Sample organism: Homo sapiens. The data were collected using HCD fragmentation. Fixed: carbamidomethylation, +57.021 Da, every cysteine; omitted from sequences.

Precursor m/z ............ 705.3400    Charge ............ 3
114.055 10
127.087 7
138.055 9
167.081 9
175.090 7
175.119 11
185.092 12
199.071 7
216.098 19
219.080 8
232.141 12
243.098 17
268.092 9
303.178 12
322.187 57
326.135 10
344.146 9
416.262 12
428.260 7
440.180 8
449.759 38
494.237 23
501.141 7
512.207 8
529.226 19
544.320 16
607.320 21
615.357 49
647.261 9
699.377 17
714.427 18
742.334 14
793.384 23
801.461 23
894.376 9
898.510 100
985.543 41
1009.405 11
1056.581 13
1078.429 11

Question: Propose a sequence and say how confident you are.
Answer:
* (ac)-AETNANVDNSASPSVAQLAGR (0.99)

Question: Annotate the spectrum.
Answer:
114.055	b(1)
167.081	int(SP-H2O)
175.119	y(1)
185.092	int(SP)
216.098	int(TN)
232.141	y(2)
243.098	b(2)
303.178	y(3)
326.135	b(3)-H2O
344.146	b(3)
416.262	y(4)
440.180	b(4)-H2O
449.759	y(9)(2+)
529.226	b(5)
544.320	y(5)
615.357	y(6)
714.427	y(7)
742.334	b(7)
801.461	y(8)
898.510	y(9)
985.543	y(10)
1056.581	y(11)

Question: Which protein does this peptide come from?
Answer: CapZ-interacting protein (RCSD1, Q6JBY9), residues 6 to 26.

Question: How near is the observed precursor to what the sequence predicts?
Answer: The expected m/z is 705.3418, making the error -2.6 ppm.